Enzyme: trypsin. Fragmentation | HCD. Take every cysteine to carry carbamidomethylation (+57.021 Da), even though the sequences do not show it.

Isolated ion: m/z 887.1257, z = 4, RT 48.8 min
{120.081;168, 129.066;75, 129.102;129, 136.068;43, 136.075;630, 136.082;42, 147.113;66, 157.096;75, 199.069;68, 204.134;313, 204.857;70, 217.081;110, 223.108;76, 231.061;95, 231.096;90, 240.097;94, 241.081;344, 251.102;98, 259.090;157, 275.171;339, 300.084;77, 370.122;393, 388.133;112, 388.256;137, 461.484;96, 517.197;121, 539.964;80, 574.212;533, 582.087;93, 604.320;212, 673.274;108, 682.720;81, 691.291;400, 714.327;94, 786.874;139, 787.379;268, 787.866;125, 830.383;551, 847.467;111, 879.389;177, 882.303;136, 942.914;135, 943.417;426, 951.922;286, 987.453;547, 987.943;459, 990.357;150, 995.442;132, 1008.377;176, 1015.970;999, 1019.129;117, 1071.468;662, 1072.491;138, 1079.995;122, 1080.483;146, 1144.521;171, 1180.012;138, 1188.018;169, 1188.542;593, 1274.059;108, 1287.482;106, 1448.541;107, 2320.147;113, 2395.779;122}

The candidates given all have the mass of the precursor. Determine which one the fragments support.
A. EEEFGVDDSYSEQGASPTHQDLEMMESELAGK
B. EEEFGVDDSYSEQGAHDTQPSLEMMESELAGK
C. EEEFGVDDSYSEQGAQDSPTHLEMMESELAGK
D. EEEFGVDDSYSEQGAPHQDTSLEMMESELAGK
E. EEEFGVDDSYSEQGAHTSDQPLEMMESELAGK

Choose C, EEEFGVDDSYSEQGAQDSPTHLEMMESELAGK.

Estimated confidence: secure, 99%
Fragment assignments: 147.113 = y1 | 204.134 = y2 | 275.171 = y3 | 388.256 = y4 | 604.320 = y6 | 995.442 = y9 | 786.874 = y14(2+) | 830.383 = y15(2+) | 951.922 = y17(2+) | 987.453 = y18(2+) | 1015.970 = y19(2+) | 1079.995 = y20(2+) | 1144.521 = y21(2+) | 1188.018 = y22(2+) | 259.090 = b2 | 388.133 = b3 | 691.291 = b6 | 1008.377 = b9 | 129.102 = y1-18 | 879.389 = y16-17(2+) | 942.914 = y17-18(2+) | 943.417 = y17-17(2+) | 1071.468 = y20-17(2+) | 241.081 = b2-18 | 370.122 = b3-18 | 517.197 = b4-18 | 574.212 = b5-18 | 673.274 = b6-18 | 990.357 = b9-18 | 231.096 = a2 | 129.066 = internal GA | 157.096 = internal GV | 199.069 = internal SE-18 | 217.081 = internal SE | 223.108 = internal SY-28 | 231.061 = internal DD | 251.102 = internal SY | 120.081 = immonium F | 136.075 = immonium Y